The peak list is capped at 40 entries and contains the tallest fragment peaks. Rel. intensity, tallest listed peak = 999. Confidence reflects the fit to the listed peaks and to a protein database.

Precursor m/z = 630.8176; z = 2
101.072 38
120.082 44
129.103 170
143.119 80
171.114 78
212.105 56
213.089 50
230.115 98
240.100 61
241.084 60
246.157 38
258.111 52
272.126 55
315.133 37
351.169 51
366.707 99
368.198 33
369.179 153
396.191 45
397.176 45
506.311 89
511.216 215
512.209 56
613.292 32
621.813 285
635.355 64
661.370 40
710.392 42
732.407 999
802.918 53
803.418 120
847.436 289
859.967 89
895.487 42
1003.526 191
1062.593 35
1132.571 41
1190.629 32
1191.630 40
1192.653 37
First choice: QEGVDPEFIRA (confidence 99%)
Modified residues: none; Formula: C55H85N15O19; Bond coverage: 8 of 10; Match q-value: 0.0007; Precursor neutral mass: 1259.621 Da
Labelled peaks:
y6: 732.407
y7: 847.436
precursor-H2O^2+: 621.813
b5-H2O: 511.216
y9: 1003.526
int GVDP: 369.179
y6^2+: 366.707
a2: 230.115
y4: 506.311
y5: 635.355
b2-H2O: 240.100
b2-NH3: 241.084
int GVD: 272.126
b2: 258.111
int DP: 213.089
b4-H2O: 396.191
b4-NH3: 397.176
Imm-F: 120.082
y10: 1132.571
y2: 246.157
a1: 101.072
b3: 315.133

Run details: Organism: Desulfofundulus sp. TPOSR. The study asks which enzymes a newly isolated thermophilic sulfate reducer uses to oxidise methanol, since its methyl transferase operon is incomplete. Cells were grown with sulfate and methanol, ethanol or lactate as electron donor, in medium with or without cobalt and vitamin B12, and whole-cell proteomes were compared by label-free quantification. Digestion: trypsin. Acquisition: HCD on Orbitrap Exploris 480.